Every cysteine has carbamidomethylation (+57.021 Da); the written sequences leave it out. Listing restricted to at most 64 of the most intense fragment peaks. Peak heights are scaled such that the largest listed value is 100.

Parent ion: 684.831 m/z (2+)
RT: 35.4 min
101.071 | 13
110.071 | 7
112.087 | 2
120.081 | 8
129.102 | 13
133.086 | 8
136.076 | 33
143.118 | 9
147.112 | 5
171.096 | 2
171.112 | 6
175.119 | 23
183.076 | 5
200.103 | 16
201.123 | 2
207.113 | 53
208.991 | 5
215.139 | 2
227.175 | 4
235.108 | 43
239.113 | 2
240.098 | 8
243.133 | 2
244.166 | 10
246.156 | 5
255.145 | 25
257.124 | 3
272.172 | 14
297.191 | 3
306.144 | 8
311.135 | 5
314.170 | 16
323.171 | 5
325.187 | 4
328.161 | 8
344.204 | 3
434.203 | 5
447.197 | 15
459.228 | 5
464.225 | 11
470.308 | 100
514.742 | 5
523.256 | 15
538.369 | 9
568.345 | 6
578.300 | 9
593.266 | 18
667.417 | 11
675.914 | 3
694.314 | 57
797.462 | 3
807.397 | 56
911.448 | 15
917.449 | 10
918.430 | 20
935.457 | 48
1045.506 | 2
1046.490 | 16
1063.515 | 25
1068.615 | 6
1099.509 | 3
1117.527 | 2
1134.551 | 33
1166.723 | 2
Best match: AYAQQLTEW[+31.9898]AR
P(correct): 0.90
Modified residues: dioxidation on W9; Formula: C60H89N17O20; Calculated monoisotopic mass: 1367.6470 Da; Intensity explained: 61%; Bonds covered: 9 of 10; Source protein: Protein kinase C and casein kinase substrate in neurons protein 2 (PACSIN2, Q9UNF0); Taxon: Homo sapiens
Peaks accounted for:
101.071 | 13 <imm. Q>
110.071 | 7 <none>
112.087 | 2 <imm. R-NH3>
120.081 | 8 <none>
129.102 | 13 <none>
133.086 | 8 <none>
136.076 | 33 <imm. Y>
143.118 | 9 <none>
147.112 | 5 <none>
171.096 | 2 <none>
171.112 | 6 <none>
175.119 | 23 <y1>
183.076 | 5 <none>
200.103 | 16 <internal AQ>
201.123 | 2 <none>
207.113 | 53 <a2>
208.991 | 5 <none>
215.139 | 2 <internal LT>
227.175 | 4 <none>
235.108 | 43 <b2>
239.113 | 2 <none>
240.098 | 8 <none>
243.133 | 2 <none>
244.166 | 10 <none>
246.156 | 5 <y2>
255.145 | 25 <none>
257.124 | 3 <internal QQ>
272.172 | 14 <none>
297.191 | 3 <none>
306.144 | 8 <b3>
311.135 | 5 <none>
314.170 | 16 <none>
323.171 | 5 <none>
325.187 | 4 <none>
328.161 | 8 <internal AQQ>
344.204 | 3 <none>
434.203 | 5 <b4>
447.197 | 15 <y3-NH3>
459.228 | 5 <y7-H2O^2>
464.225 | 11 <y3>
470.308 | 100 <none>
514.742 | 5 <none>
523.256 | 15 <y8-H2O^2>
538.369 | 9 <none>
568.345 | 6 <none>
578.300 | 9 <none>
593.266 | 18 <y4>
667.417 | 11 <none>
675.914 | 3 <none>
694.314 | 57 <y5>
797.462 | 3 <none>
807.397 | 56 <y6>
911.448 | 15 <none>
917.449 | 10 <y7-H2O>
918.430 | 20 <y7-NH3>
935.457 | 48 <y7>
1045.506 | 2 <y8-H2O>
1046.490 | 16 <y8-NH3>
1063.515 | 25 <y8>
1068.615 | 6 <none>
1099.509 | 3 <none>
1117.527 | 2 <y9-NH3>
1134.551 | 33 <y9>
1166.723 | 2 <none>

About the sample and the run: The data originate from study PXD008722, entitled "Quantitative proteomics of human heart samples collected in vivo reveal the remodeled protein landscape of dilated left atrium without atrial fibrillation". The specimen is from Homo sapiens. Experimental condition: material: right atrium biopsy; clinical group: mitral valve regurgitation; fraction: 7. For digestion, trypsin was used. The fragmentation method was HCD, and the measurements were made on Q Exactive.